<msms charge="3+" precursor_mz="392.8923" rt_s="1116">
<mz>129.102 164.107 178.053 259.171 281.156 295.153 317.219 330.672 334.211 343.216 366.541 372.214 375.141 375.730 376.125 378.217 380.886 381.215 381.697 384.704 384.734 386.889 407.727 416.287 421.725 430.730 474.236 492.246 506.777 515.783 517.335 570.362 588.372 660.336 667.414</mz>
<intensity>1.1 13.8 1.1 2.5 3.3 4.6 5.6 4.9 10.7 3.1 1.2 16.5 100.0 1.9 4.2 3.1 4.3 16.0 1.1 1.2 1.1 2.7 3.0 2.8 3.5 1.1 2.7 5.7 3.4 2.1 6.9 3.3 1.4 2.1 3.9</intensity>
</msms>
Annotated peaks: y3 (317.219), y4 (416.287), y5 (517.335), y5++ (259.171), y6 (588.372), y7++ (343.216), b4 (492.246), b5++ (295.153), b6 (660.336), b6++ (330.672), b8++ (430.730), b10++ (515.783), y1-H2O (129.102), y6-H2O (570.362), y7-H2O (667.414), y7-H2O++ (334.211), y8-H2O++ (384.734), b4-H2O (474.236), b8-H2O++ (421.725), b10-H2O++ (506.777), parent-H2O+++ (386.889)
First choice: KFDTPATVAVK (confidence 99%)
Mods: none | Elemental formula: C54H89N13O16 | Error: +0.0 ppm | Explained intensity: 31% | Bond coverage: 6 of 10 | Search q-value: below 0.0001 | Measured neutral mass: 1175.655 Da | Order not fixed by the main ion series: K1-T4, A9-V10

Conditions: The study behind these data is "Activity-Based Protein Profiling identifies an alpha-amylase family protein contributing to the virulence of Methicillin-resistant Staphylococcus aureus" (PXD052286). Organism: Staphylococcus aureus. The sample: strain: USA300 JE2; material: cells; medium: tryptic soy agar with 100 mM MgCl2; time: 24 h growth; extract: streptavidin enrichment of probe-labelled proteins. Proteolytic enzyme: trypsin. MS instrument: LTQ Orbitrap | fragmentation: CID.